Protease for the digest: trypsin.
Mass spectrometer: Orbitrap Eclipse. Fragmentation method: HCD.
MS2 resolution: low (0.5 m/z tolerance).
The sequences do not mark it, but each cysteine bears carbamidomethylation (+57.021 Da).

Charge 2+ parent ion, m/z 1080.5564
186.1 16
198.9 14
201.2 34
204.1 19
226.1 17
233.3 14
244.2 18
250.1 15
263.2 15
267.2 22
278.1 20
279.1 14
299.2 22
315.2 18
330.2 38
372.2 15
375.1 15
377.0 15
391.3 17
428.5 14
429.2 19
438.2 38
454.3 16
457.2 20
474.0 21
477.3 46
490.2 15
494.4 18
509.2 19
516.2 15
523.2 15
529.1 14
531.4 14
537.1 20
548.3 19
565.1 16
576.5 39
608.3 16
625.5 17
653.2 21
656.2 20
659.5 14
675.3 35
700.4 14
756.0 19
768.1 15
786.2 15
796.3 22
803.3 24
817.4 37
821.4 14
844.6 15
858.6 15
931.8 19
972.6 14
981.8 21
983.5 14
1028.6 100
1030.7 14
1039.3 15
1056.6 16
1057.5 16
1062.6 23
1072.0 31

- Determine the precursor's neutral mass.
  Result 2159.098 Da; calc: (m/z − 1.00728) × 2.

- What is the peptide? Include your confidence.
  #1 AEEFVVLSQEPSVSETIAPK [99%]

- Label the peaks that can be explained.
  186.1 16 ?
198.9 14 ?
201.2 34 b2
204.1 19 ?
226.1 17 ?
233.3 14 ?
244.2 18 y2
250.1 15 ?
263.2 15 ?
267.2 22 ?
278.1 20 ?
279.1 14 ?
299.2 22 ?
315.2 18 y3
330.2 38 b3
372.2 15 ?
375.1 15 ?
377.0 15 ?
391.3 17 ?
428.5 14 ?
429.2 19 ?
438.2 38 ?
454.3 16 ?
457.2 20 ?
474.0 21 ?
477.3 46 b4
490.2 15 ?
494.4 18 ?
509.2 19 ?
516.2 15 ?
523.2 15 ?
529.1 14 ?
531.4 14 ?
537.1 20 ?
548.3 19 a5
565.1 16 ?
576.5 39 b5
608.3 16 ?
625.5 17 ?
653.2 21 ?
656.2 20 ?
659.5 14 ?
675.3 35 b6
700.4 14 ?
756.0 19 ?
768.1 15 ?
786.2 15 ?
796.3 22 ?
803.3 24 ?
817.4 37 ?
821.4 14 ?
844.6 15 y8
858.6 15 ?
931.8 19 ?
972.6 14 ?
981.8 21 ?
983.5 14 ?
1028.6 100 y10
1030.7 14 ?
1039.3 15 ?
1056.6 16 ?
1057.5 16 ?
1062.6 23 ?
1072.0 31 precursor-H2O 2+